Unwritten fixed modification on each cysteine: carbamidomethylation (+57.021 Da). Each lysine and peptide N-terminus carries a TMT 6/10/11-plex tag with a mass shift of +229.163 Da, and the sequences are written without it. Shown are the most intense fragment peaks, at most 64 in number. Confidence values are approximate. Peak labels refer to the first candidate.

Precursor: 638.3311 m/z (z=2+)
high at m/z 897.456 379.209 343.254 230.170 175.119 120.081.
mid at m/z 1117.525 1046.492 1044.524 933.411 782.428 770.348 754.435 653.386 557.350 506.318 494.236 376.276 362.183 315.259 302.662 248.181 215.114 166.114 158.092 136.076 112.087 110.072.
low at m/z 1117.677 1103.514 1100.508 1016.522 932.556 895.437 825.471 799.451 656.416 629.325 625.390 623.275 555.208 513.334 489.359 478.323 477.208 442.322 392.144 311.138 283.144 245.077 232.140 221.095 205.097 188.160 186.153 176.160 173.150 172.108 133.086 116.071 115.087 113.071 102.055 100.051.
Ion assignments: 175.119: y1 +R; 232.140: y2 +G; 379.209: y3 +F; 494.236: y4 +D; 623.275: y5 +E; 770.348: y6 +F; 933.411: y7 +Y; 343.254: b1 +L; 506.318: b2 +Y; 653.386: b3 +F; 782.428: b4 +E; 897.456: b5 +D; 1044.524: b6 +F; 158.092: y1-NH3; 215.114: y2-NH3; 362.183: y3-NH3; 477.208: y4-NH3; 315.259: a1; 478.323: a2; 625.390: a3; 754.435: a4; 629.325: prec-H2O²⁺; 205.097: internal FG; 245.077: internal ED; 283.144: internal YF-CO; 311.138: internal YF; 392.144: internal FED; 555.208: internal YFED; 102.055: Imm-E; 112.087: Imm-R-NH3; 120.081: Imm-F; 136.076: Imm-Y; 230.170: tag ion
Assignment: LYFEDFGR
Probability correct: 99%
Mods: only the fixed ones; Monoisotopic mass: 1274.6498 Da; Cleavages seen: 7 of 7; Measured neutral mass: 1274.648 Da

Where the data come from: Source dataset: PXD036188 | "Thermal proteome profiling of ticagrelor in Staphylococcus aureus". The analysed material came from Staphylococcus aureus. Sample details: tmt mix: ticagrelor doses and temperatures (2D thermal proteome profiling). enzyme=trypsin. The experiment used Q Exactive as its mass spectrometer.